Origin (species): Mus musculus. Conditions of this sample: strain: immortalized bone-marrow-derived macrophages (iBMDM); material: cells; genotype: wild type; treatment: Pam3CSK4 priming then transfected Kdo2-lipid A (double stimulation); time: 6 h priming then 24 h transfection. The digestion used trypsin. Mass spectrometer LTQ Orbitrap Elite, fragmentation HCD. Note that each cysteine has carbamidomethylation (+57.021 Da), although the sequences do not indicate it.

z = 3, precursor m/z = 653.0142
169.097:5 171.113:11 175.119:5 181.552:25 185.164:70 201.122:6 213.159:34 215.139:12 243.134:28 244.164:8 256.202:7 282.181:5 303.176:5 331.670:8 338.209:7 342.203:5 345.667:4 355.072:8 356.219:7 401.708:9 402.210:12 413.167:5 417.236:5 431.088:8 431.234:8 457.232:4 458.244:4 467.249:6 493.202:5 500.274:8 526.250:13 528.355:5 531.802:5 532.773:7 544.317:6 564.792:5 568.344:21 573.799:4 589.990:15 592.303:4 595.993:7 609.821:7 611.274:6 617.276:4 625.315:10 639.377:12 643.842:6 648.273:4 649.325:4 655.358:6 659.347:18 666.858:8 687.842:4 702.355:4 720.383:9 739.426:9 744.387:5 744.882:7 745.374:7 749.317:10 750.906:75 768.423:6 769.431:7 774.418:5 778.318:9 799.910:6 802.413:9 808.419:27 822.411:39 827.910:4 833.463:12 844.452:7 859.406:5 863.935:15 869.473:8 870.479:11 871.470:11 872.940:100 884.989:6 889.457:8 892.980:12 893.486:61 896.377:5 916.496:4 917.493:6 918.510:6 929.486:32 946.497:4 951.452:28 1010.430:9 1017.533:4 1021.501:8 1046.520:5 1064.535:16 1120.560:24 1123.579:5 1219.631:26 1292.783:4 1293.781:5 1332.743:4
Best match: VLEDPAIVSDENFGPVKK
Match confidence: 99%
Alternatives: none in contention
Formula: C88H141N21O29
Mass error: +0.2 ppm
Matched intensity: 40%
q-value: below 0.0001
Protein match: NAD kinase (Nadk, P58058)
Protein's organism: Mus musculus
Peak identities:
* 872.940 = y16++
* 750.906 = y14++
* 185.164 = a2
* 213.159 = b2
* 929.486 = y17++
* 808.419 = y15++
* 1219.631 = y11
* 1120.560 = y10
* 863.935 = y16-H2O++
* 625.315 = b6
* 720.383 = b7-H2O
* 1021.501 = b10-H2O
* 666.858 = y12++
* 338.209 = y6++
* 918.510 = y8
* 799.910 = y15-NH3++
* 413.167 = EDPA internal
* 342.203 = b3
* 282.181 = PAI internal
* 528.355 = y5
* 457.232 = b4
Probable second peptide in the scan: VQAHAAAALINFTEDCPK, 3+, precursor 652.66. Ions: y2 244.164, y6 749.317, b9 833.463, y7 896.377, y8 1010.430